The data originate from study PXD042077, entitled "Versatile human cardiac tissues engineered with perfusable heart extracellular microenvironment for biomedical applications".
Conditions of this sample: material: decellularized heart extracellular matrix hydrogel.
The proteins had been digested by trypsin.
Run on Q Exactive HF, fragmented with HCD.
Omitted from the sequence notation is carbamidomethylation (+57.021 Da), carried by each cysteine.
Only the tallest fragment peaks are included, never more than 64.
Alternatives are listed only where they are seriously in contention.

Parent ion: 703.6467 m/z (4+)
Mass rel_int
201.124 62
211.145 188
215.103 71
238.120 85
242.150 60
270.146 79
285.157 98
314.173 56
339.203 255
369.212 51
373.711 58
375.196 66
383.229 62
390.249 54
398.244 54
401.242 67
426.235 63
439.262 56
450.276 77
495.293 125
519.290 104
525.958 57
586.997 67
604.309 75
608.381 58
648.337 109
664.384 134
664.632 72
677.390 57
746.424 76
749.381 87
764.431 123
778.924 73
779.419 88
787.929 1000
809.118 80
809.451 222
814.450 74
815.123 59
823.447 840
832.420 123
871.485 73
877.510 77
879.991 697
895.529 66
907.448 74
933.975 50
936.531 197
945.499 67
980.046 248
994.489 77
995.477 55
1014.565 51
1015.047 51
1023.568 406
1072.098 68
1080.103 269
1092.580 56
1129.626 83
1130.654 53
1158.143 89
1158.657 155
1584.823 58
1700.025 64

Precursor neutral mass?
Subtract 1.00728 from the m/z and multiply the result by 4: 2810.558 Da.

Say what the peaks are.
390.249 y3, 519.290 y4, 648.337 y5, 749.381 y6, 375.196 y6 2+, 907.448 y8, 994.489 y9, 787.929 y14 2+, 823.447 y15 2+, 879.991 y16 2+, 586.997 y16 3+, 936.531 y17 2+, 980.046 y18 2+, 1023.568 y19 2+, 1080.103 y20 2+, 1129.626 y21 2+, 1158.143 y22 2+, 815.123 y23 3+, 369.212 b4, 832.420 y7-H2O, 778.924 y14-H2O 2+, 779.419 y14-NH3 2+, 814.450 y15-H2O 2+, 871.485 y16-NH3 2+, 1014.565 y19-H2O 2+, 1015.047 y19-NH3 2+, 238.120 b3-H2O, 201.124 internal LS, 211.145 internal PL, 242.150 internal LQ, 285.157 internal QGV, 339.203 internal PLQ, 401.242 internal LSSL, 426.235 internal SPLQ, 495.293 internal PLQGV, 608.381 internal PLQGVL

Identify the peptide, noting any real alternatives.
- ASPLQGVLSSLLAPLRTLSGTTEESKR (99%)

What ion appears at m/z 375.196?
The peak at m/z 375.196 is y6 2+: the last 6 residues (TEESKR), charge 2+.

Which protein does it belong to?
Collagen alpha-3(VI) chain (A0A8D1U6R9), residues 312 to 338; the same sequence is also encoded elsewhere (other genes: 45).

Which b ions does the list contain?
b4.